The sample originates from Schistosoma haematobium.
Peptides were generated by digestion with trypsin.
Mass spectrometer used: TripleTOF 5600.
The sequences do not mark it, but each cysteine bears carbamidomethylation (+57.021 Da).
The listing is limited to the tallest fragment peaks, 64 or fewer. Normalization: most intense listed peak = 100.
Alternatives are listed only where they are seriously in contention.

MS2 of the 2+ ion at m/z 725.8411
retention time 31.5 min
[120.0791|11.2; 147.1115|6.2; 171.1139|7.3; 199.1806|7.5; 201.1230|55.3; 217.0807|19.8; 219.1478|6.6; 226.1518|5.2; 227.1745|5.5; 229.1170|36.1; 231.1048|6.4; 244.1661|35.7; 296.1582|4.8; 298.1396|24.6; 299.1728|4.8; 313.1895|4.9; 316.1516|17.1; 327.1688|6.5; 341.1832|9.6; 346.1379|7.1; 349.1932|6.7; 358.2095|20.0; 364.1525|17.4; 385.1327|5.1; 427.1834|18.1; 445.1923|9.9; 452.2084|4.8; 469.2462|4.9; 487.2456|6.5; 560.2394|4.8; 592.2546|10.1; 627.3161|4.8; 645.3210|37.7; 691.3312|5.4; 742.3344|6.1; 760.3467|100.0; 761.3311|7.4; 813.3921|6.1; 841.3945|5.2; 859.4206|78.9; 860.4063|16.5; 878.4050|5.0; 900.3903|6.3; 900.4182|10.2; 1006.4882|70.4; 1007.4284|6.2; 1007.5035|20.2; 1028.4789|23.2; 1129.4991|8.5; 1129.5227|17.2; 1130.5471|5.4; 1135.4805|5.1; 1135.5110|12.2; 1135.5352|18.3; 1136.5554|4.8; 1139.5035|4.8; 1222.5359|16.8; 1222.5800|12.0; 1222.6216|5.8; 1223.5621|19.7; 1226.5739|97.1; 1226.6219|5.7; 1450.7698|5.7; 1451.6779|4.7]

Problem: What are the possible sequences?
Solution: DLSEFVDGTENPK, probability 99%

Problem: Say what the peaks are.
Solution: 120.08 immonium F, 147.11 y1, 201.12 a2, 217.08 internal SE, 229.12 b2, 244.17 y2, 298.14 b3-H2O, 316.15 b3, 341.18 y3-NH3, 346.14 internal SEF-H2O, 358.21 y3, 364.15 internal SEF, 427.18 b4-H2O, 445.19 b4, 469.25 y4-H2O, 487.25 y4, 592.25 b5, 627.32 y6-H2O, 645.32 y6, 691.33 b6, 742.33 y7-H2O, 760.35 y7, 841.39 y8-H2O, 859.42 y8, 1006.49 y9, 1135.54 y10, 1222.58 y11

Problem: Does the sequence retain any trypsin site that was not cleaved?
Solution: None.

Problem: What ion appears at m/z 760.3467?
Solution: At m/z 760.3467 the ion is y7, which denotes the last 7 residues (DGTENPK), charge 1+.

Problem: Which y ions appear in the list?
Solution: y1, y2, y3, y4, y6, y7, y8, y9, y10 and y11.